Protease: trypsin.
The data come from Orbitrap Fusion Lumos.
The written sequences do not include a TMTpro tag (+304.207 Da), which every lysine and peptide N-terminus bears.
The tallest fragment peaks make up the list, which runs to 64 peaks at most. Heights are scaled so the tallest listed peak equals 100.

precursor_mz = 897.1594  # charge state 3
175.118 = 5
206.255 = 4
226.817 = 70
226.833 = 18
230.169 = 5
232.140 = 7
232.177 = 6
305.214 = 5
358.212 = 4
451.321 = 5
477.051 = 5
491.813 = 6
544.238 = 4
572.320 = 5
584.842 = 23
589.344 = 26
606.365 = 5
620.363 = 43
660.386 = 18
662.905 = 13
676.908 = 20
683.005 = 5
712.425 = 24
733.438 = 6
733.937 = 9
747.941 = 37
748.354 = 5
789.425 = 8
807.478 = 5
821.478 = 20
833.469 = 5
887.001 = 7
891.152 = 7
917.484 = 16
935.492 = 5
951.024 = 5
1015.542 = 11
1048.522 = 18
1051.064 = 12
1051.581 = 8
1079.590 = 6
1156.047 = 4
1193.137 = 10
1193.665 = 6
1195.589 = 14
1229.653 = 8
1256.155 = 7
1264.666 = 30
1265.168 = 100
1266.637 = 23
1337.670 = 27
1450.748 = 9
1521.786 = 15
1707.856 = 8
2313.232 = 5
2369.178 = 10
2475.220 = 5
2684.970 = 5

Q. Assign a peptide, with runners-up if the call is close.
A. GTSKGEAIAAFMQEAPFIGR (0.99)

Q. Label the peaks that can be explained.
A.
m/z 620.363: b7++
m/z 747.941: b10++
m/z 1337.670: y12+
m/z 589.344: y5+
m/z 712.425: b9++
m/z 1266.637: y11+
m/z 584.842: b6++
m/z 821.478: b11++
m/z 676.908: b8++
m/z 660.386: y6+
m/z 1048.522: y9+
m/z 917.484: y8+
m/z 1521.786: y14+
m/z 1195.589: y10+
m/z 1051.064: b15++
m/z 1015.542: b14++
m/z 1450.748: y13+
m/z 1707.856: y16+
m/z 1229.653: b18++
m/z 789.425: y7+
m/z 887.001: b12++
m/z 891.152: precursor-H2O+++
m/z 232.140: y2+
m/z 491.813: b4++
m/z 951.024: b13++
m/z 175.118: y1+
m/z 572.320: y5-NH3+
m/z 305.214: whole tag
m/z 358.212: internal-PFI